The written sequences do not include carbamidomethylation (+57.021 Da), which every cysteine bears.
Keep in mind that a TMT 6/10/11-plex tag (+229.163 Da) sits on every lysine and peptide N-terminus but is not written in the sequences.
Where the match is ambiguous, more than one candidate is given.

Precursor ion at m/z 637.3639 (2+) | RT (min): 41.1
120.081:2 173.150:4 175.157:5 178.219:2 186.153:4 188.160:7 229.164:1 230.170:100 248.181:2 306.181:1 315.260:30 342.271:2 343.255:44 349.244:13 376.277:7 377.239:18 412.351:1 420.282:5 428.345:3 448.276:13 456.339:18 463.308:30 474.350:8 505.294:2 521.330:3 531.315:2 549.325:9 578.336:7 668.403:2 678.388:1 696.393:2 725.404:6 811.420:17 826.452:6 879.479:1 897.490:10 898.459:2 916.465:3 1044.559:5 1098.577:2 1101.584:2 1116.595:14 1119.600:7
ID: FATFDSK
Confidence: 99%
Modifications: only the fixed ones; Mass error: +1.0 ppm; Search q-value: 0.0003; From protein: Calsequestrin-1 (Casq1, O09165); Position in protein: 211-217; Protein's organism: Mus musculus; Cleavage: one end was not made by the enzyme
Matched peaks: F immonium = 120.081, tag ion = 230.170, a1 = 349.244, y1 = 376.277, b1 = 377.239, a2 = 420.282, b2 = 448.276, y2 = 463.308, a3 = 521.330, b3-H2O = 531.315, b3 = 549.325, y3 = 578.336, b4-H2O = 678.388, b4 = 696.393, y4 = 725.404, b5 = 811.420, y5 = 826.452, y6-H2O = 879.479, y6 = 897.490, b6 = 898.459

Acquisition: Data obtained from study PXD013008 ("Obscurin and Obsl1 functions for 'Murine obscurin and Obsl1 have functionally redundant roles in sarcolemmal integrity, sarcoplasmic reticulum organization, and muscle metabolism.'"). Sample organism: Mus musculus. Recorded for this sample: run type: fraction series; material: soleus muscle. The proteins had been digested by trypsin. Spectra were acquired by HCD fragmentation; the instrument was LTQ Orbitrap Elite.